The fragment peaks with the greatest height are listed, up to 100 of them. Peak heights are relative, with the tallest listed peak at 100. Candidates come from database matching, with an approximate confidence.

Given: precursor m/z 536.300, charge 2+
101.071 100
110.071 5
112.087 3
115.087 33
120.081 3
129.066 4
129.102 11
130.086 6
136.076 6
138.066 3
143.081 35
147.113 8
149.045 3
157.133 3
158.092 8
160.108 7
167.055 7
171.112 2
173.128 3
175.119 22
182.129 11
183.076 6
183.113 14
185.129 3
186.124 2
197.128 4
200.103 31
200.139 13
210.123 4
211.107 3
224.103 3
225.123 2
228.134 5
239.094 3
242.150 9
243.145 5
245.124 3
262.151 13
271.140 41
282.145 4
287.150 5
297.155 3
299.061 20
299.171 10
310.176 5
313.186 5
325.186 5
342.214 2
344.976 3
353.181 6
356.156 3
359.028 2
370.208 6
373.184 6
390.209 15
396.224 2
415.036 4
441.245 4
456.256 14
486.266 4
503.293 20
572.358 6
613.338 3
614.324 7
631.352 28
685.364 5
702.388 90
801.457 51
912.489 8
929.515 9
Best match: AAQVAQLQSR
Confidence: near certain, 99%
Modifications: none
Elemental formula: C44H78N16O15
Monoisotopic mass: 1070.5833 Da
Intensity explained: 77%
Backbone bonds with an ion: 8 of 9
Order not fixed by the main ion series: none
Explained peaks:
immonium Q 101.07
immonium R-NH3 112.09
a2 115.09
b2 143.08
y1-NH3 158.09
int. VA 171.11
y1 175.12
int. AQ 200.10
int. QV-CO 200.14
int. QV 228.13
int. QL 242.15
a3 243.15
y2-NH3 245.12
y2 262.15
b3 271.14
int. AQV 299.17
int. AQL 313.19
a4 342.21
b4-NH3 353.18
b4 370.21
y3-NH3 373.18
y3 390.21
b5 441.25
y8-H2O(2+) 456.26
y4-NH3 486.27
y4 503.29
y5-H2O 613.34
y5-NH3 614.32
y5 631.35
y6-NH3 685.36
y6 702.39
y7 801.46
y8-NH3 912.49
y8 929.52

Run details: organism=Synechococcus elongatus PCC 7942 = FACHB-805. The study examines how thylakoid membranes and photosynthetic complexes are formed in the cyanobacterium Synechococcus elongatus PCC 7942. Thylakoid biogenesis was modulated by light: cultures were grown 14 days under growth light or high light, then the high-light culture was moved to low light for 5 days. Thylakoid membrane proteomes were compared across these stages by label-free quantification. Experimental condition: strain: PCC 7942; material: isolated thylakoid membranes; genotype: wild type; medium: BG11; treatment: growth light (40 µmol photons m-2 s-1); time: 14 days. The sample was digested using trypsin. The measurements were made on Q Exactive.